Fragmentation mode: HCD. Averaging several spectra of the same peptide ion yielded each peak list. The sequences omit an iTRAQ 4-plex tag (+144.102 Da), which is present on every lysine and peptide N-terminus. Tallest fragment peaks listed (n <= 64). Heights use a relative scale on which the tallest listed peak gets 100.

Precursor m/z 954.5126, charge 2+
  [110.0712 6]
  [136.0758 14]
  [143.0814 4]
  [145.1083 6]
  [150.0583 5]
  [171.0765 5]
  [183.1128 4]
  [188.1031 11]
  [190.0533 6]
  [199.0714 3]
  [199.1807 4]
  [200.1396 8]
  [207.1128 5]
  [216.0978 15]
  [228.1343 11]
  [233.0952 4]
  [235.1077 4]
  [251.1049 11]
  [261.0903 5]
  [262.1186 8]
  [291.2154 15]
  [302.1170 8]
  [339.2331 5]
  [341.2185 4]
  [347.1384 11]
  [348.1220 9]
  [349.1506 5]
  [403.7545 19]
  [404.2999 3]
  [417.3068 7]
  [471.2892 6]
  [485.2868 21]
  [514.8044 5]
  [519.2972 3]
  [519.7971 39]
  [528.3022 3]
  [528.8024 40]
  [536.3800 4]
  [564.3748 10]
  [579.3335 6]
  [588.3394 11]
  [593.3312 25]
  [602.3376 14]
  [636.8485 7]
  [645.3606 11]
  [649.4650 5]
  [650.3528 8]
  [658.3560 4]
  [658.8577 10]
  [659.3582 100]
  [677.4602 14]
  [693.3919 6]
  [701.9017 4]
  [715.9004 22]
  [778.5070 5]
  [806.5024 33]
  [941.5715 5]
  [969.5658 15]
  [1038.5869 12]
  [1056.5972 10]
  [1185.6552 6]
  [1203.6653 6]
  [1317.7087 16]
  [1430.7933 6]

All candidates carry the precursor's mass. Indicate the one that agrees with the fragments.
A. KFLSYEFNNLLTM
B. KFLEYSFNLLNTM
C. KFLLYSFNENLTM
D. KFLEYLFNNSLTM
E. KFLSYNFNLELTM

Option: B; peptide: KFLEYSFNLLNTM. Number of matched b and y ions: 11 for A, 15 for B, 7 for C, 7 for D and 5 for E.

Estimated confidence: 99%
Assignments:
150.0583: y1
251.1049: y2
417.3068: b1
564.3748: b2
677.4602: b3
806.5024: b4
969.5658: b5
1056.5972: b6
528.8024: b6++
1203.6653: b7
602.3376: b7++
1317.7087: b8
659.3582: b8++
1430.7933: b9
715.9004: b9++
233.0952: y2-H2O
347.1384: y3-H2O
348.1220: y3-NH3
1038.5869: b6-H2O
519.7971: b6-H2O++
1185.6552: b7-H2O
593.3312: b7-H2O++
650.3528: b8-H2O++
536.3800: a2
649.4650: a3
778.5070: a4
941.5715: a5
188.1031: int NT-CO
200.1396: int NL-CO
207.1128: int SF-CO
216.0978: int NT
228.1343: int NL
235.1077: int SF
262.1186: int FN
341.2185: int NLL
349.1506: int SFN
136.0758: Imm-Y
145.1083: whole tag